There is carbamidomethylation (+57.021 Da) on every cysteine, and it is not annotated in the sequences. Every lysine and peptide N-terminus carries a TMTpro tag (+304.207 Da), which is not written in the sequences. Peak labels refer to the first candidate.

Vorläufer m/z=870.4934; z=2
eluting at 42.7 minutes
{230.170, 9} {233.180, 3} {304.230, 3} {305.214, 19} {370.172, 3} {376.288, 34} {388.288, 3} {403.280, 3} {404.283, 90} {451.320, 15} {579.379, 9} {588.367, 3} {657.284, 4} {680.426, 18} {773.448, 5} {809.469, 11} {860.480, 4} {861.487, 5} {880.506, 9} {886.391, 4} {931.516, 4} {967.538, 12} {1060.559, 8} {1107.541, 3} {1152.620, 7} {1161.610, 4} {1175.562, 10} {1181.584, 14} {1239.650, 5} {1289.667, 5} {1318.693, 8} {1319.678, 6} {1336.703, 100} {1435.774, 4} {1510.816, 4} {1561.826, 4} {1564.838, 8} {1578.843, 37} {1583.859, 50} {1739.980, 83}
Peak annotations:
451.320: y1 +K
579.379: y2 +Q
680.426: y3 +T
809.469: y4 +E
880.506: y5 +A
967.538: y6 +S
1152.620: y8 +GQ
1239.650: y9 +S
1336.703: y10 +P
404.283: b1 +V
588.367: b3 +PS
773.448: b5 +GQ
860.480: b6 +S
931.516: b7 +A
1060.559: b8 +E
1161.610: b9 +T
1289.667: b10 +Q
1318.693: y10-H2O
1319.678: y10-NH3
376.288: a1
861.487: precursor-H2O++
1739.980: precursor
370.172: int. PSGQ
305.214: tag ion
Candidate: VPSGQSAETQK [almost certain]
Chemical formula: C62[13C]14H128N16[15N]4O25
Monoisotopic mass: 1738.9711 Da
Precursor mass error: +0.7 ppm
Matched intensity: 74%
Bond coverage: 9 of 10
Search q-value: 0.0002
Taxon: Rattus norvegicus
Observed mass: 1738.972 Da
Residues whose order the peaks leave open: G4-Q5

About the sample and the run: Material from Rattus norvegicus was analysed. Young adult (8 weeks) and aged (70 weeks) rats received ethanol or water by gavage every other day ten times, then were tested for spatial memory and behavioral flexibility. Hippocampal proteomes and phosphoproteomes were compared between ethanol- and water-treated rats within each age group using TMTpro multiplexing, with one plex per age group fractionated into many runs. Sample conditions: material: hippocampus; time: young adult (8 weeks old at start); tmt mix: ethanol gavage and water gavage rats; fraction: 1. Enzyme used for proteolysis: trypsin. Instrument used: Q Exactive HF.